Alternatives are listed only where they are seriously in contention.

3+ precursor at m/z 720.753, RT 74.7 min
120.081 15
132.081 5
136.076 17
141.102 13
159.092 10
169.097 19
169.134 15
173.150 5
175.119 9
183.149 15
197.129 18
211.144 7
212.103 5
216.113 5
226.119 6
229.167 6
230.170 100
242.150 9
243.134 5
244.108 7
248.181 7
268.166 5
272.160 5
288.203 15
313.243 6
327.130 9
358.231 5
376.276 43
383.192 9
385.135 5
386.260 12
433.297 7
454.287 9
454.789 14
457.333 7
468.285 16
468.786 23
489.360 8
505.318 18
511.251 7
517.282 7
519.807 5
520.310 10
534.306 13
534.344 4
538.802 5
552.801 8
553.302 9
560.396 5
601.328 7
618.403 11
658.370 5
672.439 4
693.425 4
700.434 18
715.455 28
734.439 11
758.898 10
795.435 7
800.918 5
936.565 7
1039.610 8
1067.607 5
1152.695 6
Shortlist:
1. GWVK(tmt)PVIGSEYPLEK(tmt) (confidence 0.90)
Modified residues: a TMT 6/10/11-plex tag on K4 and a TMT 6/10/11-plex tag on K15
Elemental formula: C97[13C]8H164N20[15N]2O26
Intensity explained: 37%
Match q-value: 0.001
Protein: Quinone oxidoreductase (Cryz, P47199)
Position in protein: 295-309
Species: Mus musculus
Order taken from the database: G1-W2, V3-K4, P5-Y11
Peaks accounted for: 136.076 = Imm-Y | 159.092 = Imm-W | 216.113 = a2 | 230.170 = cleaved tag | 244.108 = b2 | 358.231 = y4(2+) | 376.276 = y1 | 505.318 = y2 | 618.403 = y3 | 672.439 = a4 | 700.434 = b4 | 715.455 = y4

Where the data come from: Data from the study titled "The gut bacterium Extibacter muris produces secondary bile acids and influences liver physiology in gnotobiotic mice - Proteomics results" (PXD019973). The biological source of the sample is Mus musculus. Conditions of this sample: material: liver. Cleavage enzyme: trypsin. Acquisition instrument: Q Exactive HF.